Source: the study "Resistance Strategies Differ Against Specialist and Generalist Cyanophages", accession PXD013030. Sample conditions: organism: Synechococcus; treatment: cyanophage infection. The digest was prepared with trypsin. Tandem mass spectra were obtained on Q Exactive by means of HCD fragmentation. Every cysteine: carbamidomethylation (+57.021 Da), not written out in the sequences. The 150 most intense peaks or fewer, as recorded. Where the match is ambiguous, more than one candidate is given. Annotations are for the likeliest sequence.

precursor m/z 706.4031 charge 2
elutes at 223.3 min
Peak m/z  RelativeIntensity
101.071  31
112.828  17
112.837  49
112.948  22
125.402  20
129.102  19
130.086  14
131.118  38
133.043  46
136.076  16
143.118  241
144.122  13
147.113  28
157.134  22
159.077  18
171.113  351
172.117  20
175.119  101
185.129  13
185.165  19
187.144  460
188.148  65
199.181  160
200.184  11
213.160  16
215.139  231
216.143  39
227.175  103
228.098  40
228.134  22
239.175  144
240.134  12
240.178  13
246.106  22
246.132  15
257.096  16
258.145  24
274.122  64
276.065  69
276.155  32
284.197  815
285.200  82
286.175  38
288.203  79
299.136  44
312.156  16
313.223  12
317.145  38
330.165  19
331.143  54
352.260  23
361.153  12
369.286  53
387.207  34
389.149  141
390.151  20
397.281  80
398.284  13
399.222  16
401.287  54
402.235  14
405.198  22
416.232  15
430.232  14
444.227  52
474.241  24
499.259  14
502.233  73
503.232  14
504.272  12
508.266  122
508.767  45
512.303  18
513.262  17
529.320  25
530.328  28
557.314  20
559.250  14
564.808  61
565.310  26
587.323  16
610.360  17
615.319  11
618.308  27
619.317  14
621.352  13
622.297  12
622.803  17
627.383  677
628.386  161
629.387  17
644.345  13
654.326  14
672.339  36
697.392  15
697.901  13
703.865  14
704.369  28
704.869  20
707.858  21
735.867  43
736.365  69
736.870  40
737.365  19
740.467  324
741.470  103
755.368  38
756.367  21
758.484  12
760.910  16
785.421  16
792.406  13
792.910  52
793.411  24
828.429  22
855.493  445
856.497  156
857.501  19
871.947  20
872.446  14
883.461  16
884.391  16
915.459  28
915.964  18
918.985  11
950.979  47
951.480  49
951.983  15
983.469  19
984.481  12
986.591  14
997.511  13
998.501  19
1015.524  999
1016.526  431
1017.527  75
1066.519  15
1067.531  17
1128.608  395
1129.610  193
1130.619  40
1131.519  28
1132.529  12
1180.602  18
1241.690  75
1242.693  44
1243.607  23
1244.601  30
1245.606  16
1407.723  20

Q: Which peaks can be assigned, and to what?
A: 175.119 -> y1 +R, 288.203 -> y2 +L, 401.287 -> y3 +I, 530.328 -> y4 +E, 627.383 -> y5 +P, 740.467 -> y6 +L, 855.493 -> y7 +D, 1015.524 -> y8 +C, 508.266 -> y8^2, 1128.608 -> y9 +L, 564.808 -> y9^2, 1241.690 -> y10 +L, 621.352 -> y10^2, 171.113 -> b2 +GI, 284.197 -> b3 +L, 397.281 -> b4 +L, 557.314 -> b5 +C, 672.339 -> b6 +D, 785.421 -> b7 +L, 610.360 -> y5-NH3, 997.511 -> y8-H2O, 998.501 -> y8-NH3, 499.259 -> y8-H2O^2, 654.326 -> b6-H2O, 143.118 -> a2, 369.286 -> a4, 529.320 -> a5, 644.345 -> a6, 697.392 -> prec-H2O^2, 199.181 -> internal IL-CO, 227.175 -> internal IL, 274.122 -> internal LC, 276.065 -> internal CD, 387.207 -> internal LLC, 389.149 -> internal LCD, 502.233 -> internal LLCD, 133.043 -> Imm-C(cam), 144.122 -> a2 isotope, 172.117 -> b2 isotope, 200.184 -> internal IL-CO isotope, 285.200 -> b3 isotope, 390.151 -> internal LCD isotope, 398.284 -> b4 isotope, 503.232 -> internal LLCD isotope, 508.767 -> y8^2 isotope, 565.310 -> y9^2 isotope, 628.386 -> y5 isotope, 629.387 -> y5 2nd isotope, 741.470 -> y6 isotope, 856.497 -> y7 isotope, 857.501 -> y7 2nd isotope, 1016.526 -> y8 isotope, 1017.527 -> y8 2nd isotope, 1129.610 -> y9 isotope, 1130.619 -> y9 2nd isotope, 1242.693 -> y10 isotope

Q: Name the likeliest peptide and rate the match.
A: GILLCDLPEILR
Assignment confidence: 0.99
Close rivals: nothing close
Looks chimeric with: TLASSAIGGILDM[Oxidation]IHNVEEK/3 at m/z 705.37, with 147.113 -> y1, 215.139 -> b2, 276.155 -> y2, 286.175 -> b3, 405.198 -> y3, 618.308 -> y5, 755.368 -> y6